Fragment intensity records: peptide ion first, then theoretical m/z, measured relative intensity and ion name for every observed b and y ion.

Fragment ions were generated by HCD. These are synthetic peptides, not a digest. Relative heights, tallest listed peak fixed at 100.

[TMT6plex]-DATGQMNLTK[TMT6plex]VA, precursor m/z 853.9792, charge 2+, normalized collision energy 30
<pre>
345.197 : 52% "b1"
416.234 : 26% "b2"
517.282 : 23% "b3"
546.381 : 22% "y3"
574.303 : 12% "b4"
647.429 : 20% "y4"
702.362 : 25% "b5"
759.921 : 99% "b10 2+"
809.455 : 100% "b11 2+"
833.402 : 12% "b6"
874.556 : 18% "y6"
947.445 : 18% "b7"
1005.596 : 14% "y7"
1060.529 : 12% "b8"
1133.655 : 5% "y8"
1161.577 : 10% "b9"
1190.677 : 13% "y9"
1291.724 : 10% "y10"
1362.761 : 13% "y11"
</pre>

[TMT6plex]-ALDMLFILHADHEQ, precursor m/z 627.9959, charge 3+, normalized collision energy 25
<pre>
147.076 : 47% "y1"
276.119 : 14% "y2"
368.654 : 46% "y6 2+"
413.178 : 16% "y3"
414.291 : 2% "b2"
425.196 : 34% "y7 2+"
481.738 : 20% "y8 2+"
528.205 : 17% "y4"
529.318 : 27% "b3"
555.272 : 19% "y9 2+"
599.242 : 48% "y5"
611.814 : 3% "y10 2+"
642.373 : 28% "b9 2+"
660.359 : 44% "b4"
677.335 : 14% "y11 2+"
677.891 : 19% "b10 2+"
735.405 : 41% "b11 2+"
736.301 : 100% "y6"
773.443 : 82% "b5"
803.934 : 56% "b12 2+"
849.385 : 60% "y7"
868.456 : 80% "b13 2+"
920.511 : 85% "b6"
962.469 : 20% "y8"
1033.595 : 35% "b7"
1109.537 : 13% "y9"
1146.679 : 20% "b8"
</pre>

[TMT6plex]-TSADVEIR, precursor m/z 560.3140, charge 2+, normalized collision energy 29
<pre>
175.119 : 20% "y1"
288.203 : 100% "y2"
331.218 : 6% "b1"
418.250 : 2% "b2"
489.287 : 3% "b3"
516.314 : 63% "y4"
604.314 : 72% "b4"
702.378 : 3% "y6"
703.382 : 14% "b5"
789.410 : 6% "y7"
832.425 : 100% "b6"
945.509 : 13% "b7"
</pre>

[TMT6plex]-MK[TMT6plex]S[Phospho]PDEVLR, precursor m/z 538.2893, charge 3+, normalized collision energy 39
<pre>
175.119 : 100% "y1"
288.203 : 8% "y2"
359.738 : 22% "b2 2+"
361.211 : 17% "b1"
387.271 : 23% "y3"
443.237 : 3% "b3 2+"
516.314 : 64% "y4"
549.277 : 11% "b5 2+"
613.798 : 13% "b6 2+"
663.332 : 5% "b7 2+"
719.875 : 3% "b8 2+"
728.394 : 58% "y6"
</pre>

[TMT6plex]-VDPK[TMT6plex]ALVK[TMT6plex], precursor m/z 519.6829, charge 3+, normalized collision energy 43
<pre>
329.239 : 15% "b1"
330.236 : 1% "y4 2+"
376.276 : 20% "y1"
444.266 : 85% "b2"
449.792 : 4% "b4 2+"
475.344 : 12% "y2"
485.310 : 6% "b5 2+"
508.865 : 5% "y5 2+"
541.852 : 8% "b6 2+"
557.392 : 100% "y6 2+"
588.428 : 9% "y3"
591.387 : 4% "b7 2+"
614.905 : 6% "y7 2+"
659.465 : 11% "y4"
</pre>

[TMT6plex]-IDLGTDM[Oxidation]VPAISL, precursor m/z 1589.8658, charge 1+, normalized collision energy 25
<pre>
343.254 : 4% "b1"
458.281 : 16% "b2"
500.308 : 8% "y5"
571.365 : 8% "b3"
599.376 : 1% "y6"
628.387 : 4% "b4"
729.434 : 7% "b5"
844.461 : 44% "b6"
991.497 : 22% "b7"
1019.508 : 1% "y10"
1090.565 : 100% "b8"
1132.592 : 2% "y11"
1187.618 : 2% "b9"
1247.619 : 1% "y12"
1258.655 : 11% "b10"
1371.739 : 37% "b11"
1458.771 : 8% "b12"
</pre>

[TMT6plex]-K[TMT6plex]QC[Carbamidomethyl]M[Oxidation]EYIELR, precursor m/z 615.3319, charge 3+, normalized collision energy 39
<pre>
175.119 : 60% "y1"
288.203 : 100% "y2"
294.218 : 11% "b1 2+"
358.247 : 10% "b2 2+"
417.246 : 5% "y3"
438.262 : 11% "b3 2+"
511.780 : 3% "b4 2+"
576.301 : 11% "b5 2+"
587.428 : 3% "b1"
657.833 : 9% "b6 2+"
693.393 : 11% "y5"
714.375 : 3% "b7 2+"
778.896 : 3% "b8 2+"
822.436 : 5% "y6"
</pre>

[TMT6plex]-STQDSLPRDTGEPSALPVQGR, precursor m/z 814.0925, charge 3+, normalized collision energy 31
<pre>
175.119 : 8% "y1"
232.140 : 3% "y2"
278.664 : 1% "y5 2+"
317.202 : 6% "b1"
360.199 : 2% "y3"
418.250 : 3% "b2"
462.767 : 6% "y9 2+"
546.308 : 3% "b3"
556.320 : 15% "y5"
557.806 : 7% "b8 2+"
615.320 : 18% "b9 2+"
661.335 : 69% "b4"
665.844 : 3% "b10 2+"
669.404 : 3% "y6"
694.354 : 3% "b11 2+"
740.441 : 3% "y7"
748.367 : 7% "b5"
758.876 : 47% "b12 2+"
790.413 : 10% "y15 2+"
827.473 : 3% "y8"
846.955 : 3% "y16 2+"
850.918 : 5% "b14 2+"
861.452 : 18% "b6"
886.437 : 15% "b15 2+"
890.471 : 100% "y17 2+"
924.526 : 43% "y9"
942.979 : 28% "b16 2+"
947.984 : 3% "y18 2+"
991.505 : 2% "b17 2+"
1012.014 : 4% "y19 2+"
1041.039 : 6% "b18 2+"
1053.569 : 2% "y10"
1062.538 : 8% "y20 2+"
1105.068 : 3% "b19 2+"
1110.590 : 5% "y11"
1133.579 : 6% "b20 2+"
1211.638 : 9% "y12"
1326.665 : 4% "y13"
1516.744 : 1% "b12"
</pre>

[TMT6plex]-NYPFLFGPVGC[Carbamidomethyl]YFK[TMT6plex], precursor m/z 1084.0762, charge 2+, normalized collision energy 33
<pre>
344.213 : 67% "b1"
376.276 : 32% "y1"
507.276 : 100% "b2"
523.344 : 21% "y2"
550.294 : 2% "y7 2+"
604.329 : 6% "b3"
652.339 : 2% "y9 2+"
686.407 : 16% "y3"
751.398 : 34% "b4"
830.942 : 9% "y12 2+"
846.438 : 9% "y4"
864.482 : 43% "b5"
903.460 : 30% "y5"
912.473 : 10% "y13 2+"
1002.528 : 4% "y6"
1011.550 : 34% "b6"
1068.572 : 18% "b7"
1099.581 : 25% "y7"
1156.602 : 59% "y8"
1264.693 : 7% "b9"
1303.671 : 33% "y9"
1321.714 : 2% "b10"
1416.755 : 10% "y10"
1481.745 : 2% "b11"
1563.823 : 3% "y11"
1660.876 : 21% "y12"
1823.939 : 2% "y13"
</pre>

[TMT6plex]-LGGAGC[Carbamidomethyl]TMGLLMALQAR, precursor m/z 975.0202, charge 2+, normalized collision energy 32
<pre>
175.119 : 50% "y1"
246.156 : 12% "y2"
343.254 : 100% "b1"
374.215 : 12% "y3"
400.276 : 25% "b2"
457.297 : 18% "b3"
458.276 : 7% "y8 2+"
487.299 : 11% "y4"
528.334 : 45% "b4"
558.336 : 12% "y5"
745.386 : 15% "b6"
802.460 : 18% "y7"
846.434 : 30% "b7"
972.566 : 21% "y9"
977.475 : 19% "b8"
1034.496 : 25% "b9"
1103.606 : 11% "y10"
1147.580 : 26% "b10"
1204.654 : 16% "y11"
1260.664 : 23% "b11"
1391.705 : 13% "b12"
1462.742 : 15% "b13"
1492.743 : 16% "y14"
1549.765 : 12% "y15"
1575.826 : 13% "b14"
1606.786 : 55% "y16"
1774.922 : 17% "b16"
</pre>

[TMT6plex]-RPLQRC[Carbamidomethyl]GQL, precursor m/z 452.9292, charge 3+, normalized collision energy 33
<pre>
132.102 : 45% "y1"
193.639 : 23% "b1 2+"
298.708 : 4% "b3 2+"
362.737 : 9% "b4 2+"
440.788 : 21% "b5 2+"
486.258 : 6% "y8 2+"
549.314 : 100% "b7 2+"
613.343 : 11% "b8 2+"
633.314 : 8% "y5"
761.372 : 8% "y6"
971.509 : 17% "y8"
</pre>

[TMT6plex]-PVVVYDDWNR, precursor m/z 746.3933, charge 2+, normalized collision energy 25
<pre>
175.119 : 19% "y1"
289.162 : 3% "y2"
426.291 : 25% "b2"
475.241 : 100% "y3"
525.360 : 26% "b3"
590.268 : 52% "y4"
624.428 : 18% "b4"
705.295 : 3% "y5"
787.492 : 6% "b5"
868.358 : 6% "y6"
902.518 : 27% "b6"
967.427 : 7% "y7"
1017.545 : 34% "b7"
1066.495 : 5% "y8"
1165.564 : 2% "y9"
1203.625 : 1% "b8"
1317.668 : 2% "b9"
</pre>